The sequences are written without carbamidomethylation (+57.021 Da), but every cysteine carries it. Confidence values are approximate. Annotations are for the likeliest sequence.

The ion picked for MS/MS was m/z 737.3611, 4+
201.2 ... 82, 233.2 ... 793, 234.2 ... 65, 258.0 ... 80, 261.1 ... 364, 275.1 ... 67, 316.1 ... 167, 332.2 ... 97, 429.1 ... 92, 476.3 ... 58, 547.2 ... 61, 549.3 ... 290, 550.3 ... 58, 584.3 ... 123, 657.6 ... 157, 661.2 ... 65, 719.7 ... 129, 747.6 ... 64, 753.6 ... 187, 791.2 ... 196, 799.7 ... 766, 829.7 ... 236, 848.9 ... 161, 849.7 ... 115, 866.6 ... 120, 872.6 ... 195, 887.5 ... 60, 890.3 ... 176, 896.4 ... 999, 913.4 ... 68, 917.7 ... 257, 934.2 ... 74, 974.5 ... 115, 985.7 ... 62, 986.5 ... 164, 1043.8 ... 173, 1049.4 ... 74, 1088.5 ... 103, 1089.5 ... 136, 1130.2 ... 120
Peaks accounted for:
549.3  y5
275.1  y5 2+
584.3  y10 2+
799.7  y14 2+
848.9  y15 2+
917.7  y16 2+
1043.8  y18 2+
719.7  y19 3+
753.6  y20 3+
791.2  y21 3+
829.7  y22 3+
872.6  y23 3+
896.4  y24 3+
261.1  b2
332.2  b3
233.2  a2
661.2  a6
890.3  b16 2+ or y24-H2O 3+
550.3  y5 isotope
Likeliest peptide: FLAEDITADHHVPAFDRSPYDGFAVR (firm)
Chemical formula: C134H192N36O40
Calculated mass: 2945.4097 Da
Precursor error: +1.9 ppm
Matched intensity: 72%
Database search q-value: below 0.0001
Protein match: Molybdopterin molybdenumtransferase (moeA, O31703)
Location: 38-63
Order taken from the database: F1-L2, D9-H10, P13-D16, R17-D21, G22-R26

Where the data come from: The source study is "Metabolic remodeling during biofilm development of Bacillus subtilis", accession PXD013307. The sample comes from Bacillus subtilis subsp. subtilis NCIB 3610 = ATCC 6051 = DSM 10. Recorded for this sample: strain: NCIB 3610; material: pellicle biofilm cells; time: 28 h. Digestion enzyme: trypsin. Ions fragmented via HCD. Fragment tolerance: 0.5 m/z.